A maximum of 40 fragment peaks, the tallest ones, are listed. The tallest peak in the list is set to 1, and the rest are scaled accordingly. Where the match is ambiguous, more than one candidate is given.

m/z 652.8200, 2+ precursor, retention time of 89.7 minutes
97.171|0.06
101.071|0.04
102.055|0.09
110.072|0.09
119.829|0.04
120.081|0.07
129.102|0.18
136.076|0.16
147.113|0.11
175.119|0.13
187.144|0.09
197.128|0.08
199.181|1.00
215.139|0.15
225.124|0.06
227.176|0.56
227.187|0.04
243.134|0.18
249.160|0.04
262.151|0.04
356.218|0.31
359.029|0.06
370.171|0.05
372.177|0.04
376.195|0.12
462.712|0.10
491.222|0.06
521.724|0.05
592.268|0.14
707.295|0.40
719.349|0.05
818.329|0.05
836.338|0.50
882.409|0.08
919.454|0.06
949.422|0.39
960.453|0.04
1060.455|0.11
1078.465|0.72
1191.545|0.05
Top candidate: LIELEDTDNSR - 99%
PTMs: none
Chemical formula: C53H89N15O23
Theoretical neutral mass: 1303.6256 Da
Precursor error: -0.1 ppm
Share of listed intensity explained: 78%
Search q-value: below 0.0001
Precursor neutral mass: 1303.625 Da
Assignments: 102.055 -> Imm-E, 175.119 -> y1, 199.181 -> a2, 215.139 -> internal IE-CO, 225.124 -> internal IE-H2O, 227.176 -> b2, 243.134 -> internal IE, 262.151 -> y2, 356.218 -> b3, 372.177 -> internal ELE, 376.195 -> y3, 491.222 -> y4, 592.268 -> y5, 707.295 -> y6, 818.329 -> y7-H2O, 836.338 -> y7, 949.422 -> y8, 1060.455 -> y9-H2O, 1078.465 -> y9, 1191.545 -> y10

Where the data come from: The sample was taken from Drosophila melanogaster. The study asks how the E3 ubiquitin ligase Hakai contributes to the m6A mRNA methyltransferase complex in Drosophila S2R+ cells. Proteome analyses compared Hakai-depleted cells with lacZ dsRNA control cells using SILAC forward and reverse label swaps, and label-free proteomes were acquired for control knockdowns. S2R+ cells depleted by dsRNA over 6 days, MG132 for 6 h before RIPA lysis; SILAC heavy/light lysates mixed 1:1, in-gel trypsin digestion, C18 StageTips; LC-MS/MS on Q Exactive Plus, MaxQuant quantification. Peptides were generated by digestion with trypsin. The measurements used Q Exactive Plus as the mass spectrometer and HCD for fragmentation.